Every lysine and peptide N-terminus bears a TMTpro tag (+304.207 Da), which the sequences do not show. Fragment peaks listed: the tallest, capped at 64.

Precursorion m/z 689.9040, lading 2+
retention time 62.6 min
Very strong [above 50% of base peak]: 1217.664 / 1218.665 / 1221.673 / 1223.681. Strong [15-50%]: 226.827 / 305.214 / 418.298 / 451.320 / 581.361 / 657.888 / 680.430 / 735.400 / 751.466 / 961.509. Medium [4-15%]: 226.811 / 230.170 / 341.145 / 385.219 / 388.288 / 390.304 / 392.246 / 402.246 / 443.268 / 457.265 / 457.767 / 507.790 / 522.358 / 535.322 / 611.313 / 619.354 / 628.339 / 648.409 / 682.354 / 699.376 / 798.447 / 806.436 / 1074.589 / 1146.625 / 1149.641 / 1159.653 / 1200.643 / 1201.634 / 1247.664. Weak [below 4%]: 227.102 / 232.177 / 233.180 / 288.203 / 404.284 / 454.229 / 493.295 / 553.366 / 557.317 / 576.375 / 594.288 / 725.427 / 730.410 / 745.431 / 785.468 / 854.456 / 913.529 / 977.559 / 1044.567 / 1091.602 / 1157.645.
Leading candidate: IYVAPENLR
Certainty: high, 99%
Monoisotopic mass: 1377.7941 Da
Matched intensity: 32%
Cleavages seen: 6 of 8
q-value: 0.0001
Protein's organism: Bdellovibrio bacteriovorus
Observed mass: 1377.793 Da
Stretches of unproven order: P5-E6, L8-R9
Annotation:
288.203,y(2)
305.214,whole tag
341.145,int. PEN
385.219,y(3)-NH3
390.304,a(1)
402.246,y(3)
418.298,b(1)
454.229,int. PENL
553.366,a(2)
581.361,b(2)
611.313,y(5)-NH3
628.339,y(5)
680.430,b(3)
682.354,y(6)-NH3
699.376,y(6)
751.466,b(4)
798.447,y(7)
961.509,y(8)
977.559,b(6)
1091.602,b(7)

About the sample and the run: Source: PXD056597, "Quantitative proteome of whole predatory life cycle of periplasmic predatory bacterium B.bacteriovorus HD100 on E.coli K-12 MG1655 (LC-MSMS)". Species sampled: Bdellovibrio bacteriovorus HD100. The sample: strain: HD100 and K-12 MG1655; material: cell pellet; genotype: wild type; medium: Ca/HEPES buffer. Proteins were proteolysed with trypsin. Data acquired on Orbitrap Fusion Lumos.